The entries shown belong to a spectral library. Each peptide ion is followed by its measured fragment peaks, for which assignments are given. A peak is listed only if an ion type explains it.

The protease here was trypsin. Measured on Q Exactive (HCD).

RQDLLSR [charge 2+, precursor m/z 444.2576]
101.072=22 [imm(Q)]
112.087=24 [imm(R-NH3)]
129.112=5 [a1]
157.109=16 [y1-H2O]
158.093=29 [y1-NH3]
175.119=100 [y1]
244.141=4 [y2-H2O]
245.126=23 [y2-NH3]
262.153=6 [y2]
285.169=4 [b2]
383.168=12 [b3-NH3]
400.195=47 [b3]
435.254=16 [precursor-H2O^2]
435.745=83 [precursor-NH3^2]
488.319=33 [y4]
513.281=21 [b4]
603.343=4 [y5]
626.363=15 [b5]
713.398=13 [b6]
731.408=22 [y6]
Match probability: 99%